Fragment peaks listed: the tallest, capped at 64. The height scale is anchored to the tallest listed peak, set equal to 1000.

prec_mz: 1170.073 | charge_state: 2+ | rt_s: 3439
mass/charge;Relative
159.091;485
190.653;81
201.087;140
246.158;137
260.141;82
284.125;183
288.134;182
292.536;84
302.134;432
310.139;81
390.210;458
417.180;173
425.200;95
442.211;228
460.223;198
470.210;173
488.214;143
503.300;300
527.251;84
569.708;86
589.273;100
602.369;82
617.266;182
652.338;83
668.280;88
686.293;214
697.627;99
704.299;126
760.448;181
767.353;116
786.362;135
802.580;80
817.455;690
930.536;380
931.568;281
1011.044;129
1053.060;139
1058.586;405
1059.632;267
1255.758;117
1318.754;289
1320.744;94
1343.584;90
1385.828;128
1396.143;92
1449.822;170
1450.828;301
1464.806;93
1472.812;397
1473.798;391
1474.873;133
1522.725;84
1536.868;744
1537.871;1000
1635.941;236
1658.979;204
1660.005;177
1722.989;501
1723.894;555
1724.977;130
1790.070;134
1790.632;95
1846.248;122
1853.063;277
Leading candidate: EATWESVSMM(ox)LQLGGTVIGSAR, probability 0.50; else EATWESVSM(ox)MLQLGGTVIGSAR, probability 0.45
These differ only in where the modification sits.
Observed mass: 2338.131 Da
Fragment ions (top candidate):
ion	m/z
W immonium	159.09
b2	201.09
y2	246.16
b3-H2O	284.13
b3	302.13
y4	390.21
int(TWE)	417.18
a4	460.22
b4-H2O	470.21
b4	488.21
y5	503.30
y6	602.37
b5	617.27
b6	704.30
y9	817.46
y10	930.54
y11	1058.59

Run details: Sample source (organism): Homo sapiens. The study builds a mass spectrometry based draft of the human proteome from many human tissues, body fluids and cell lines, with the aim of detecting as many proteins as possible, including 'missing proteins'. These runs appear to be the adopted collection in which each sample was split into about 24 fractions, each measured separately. Peptides were generated by digestion with trypsin. The experiment used HCD for fragmentation.